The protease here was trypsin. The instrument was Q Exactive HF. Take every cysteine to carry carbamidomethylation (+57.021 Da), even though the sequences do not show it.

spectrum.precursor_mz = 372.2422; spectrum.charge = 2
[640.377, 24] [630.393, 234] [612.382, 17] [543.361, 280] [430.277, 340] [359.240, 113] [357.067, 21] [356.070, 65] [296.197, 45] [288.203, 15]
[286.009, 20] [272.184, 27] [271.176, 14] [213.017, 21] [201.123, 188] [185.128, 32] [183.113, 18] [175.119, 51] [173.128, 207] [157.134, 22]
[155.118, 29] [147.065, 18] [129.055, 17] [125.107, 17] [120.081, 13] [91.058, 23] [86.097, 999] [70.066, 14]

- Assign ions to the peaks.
  - immonium L/I, 86.097
- y4, 430.277
- y5, 543.361
- y6, 630.393
- a2, 173.128
- b2, 201.123
- y3, 359.240
- y1, 175.119
- b3-H2O, 296.197
- internal-IA, 185.128
- y5 2+, 272.184
- internal-IA-CO, 157.134
- b2-H2O, 183.113
- y6-H2O, 612.382
- y2, 288.203
- y2-NH3, 271.176

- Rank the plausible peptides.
  LSIAALR - confident

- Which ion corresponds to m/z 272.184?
  Peak at m/z 272.184, assigned y5 2+: the last 5 residues (IAALR), charge 2+.

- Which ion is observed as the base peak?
  m/z 86.097 represents immonium L/I, namely the immonium ion of leucine or isoleucine.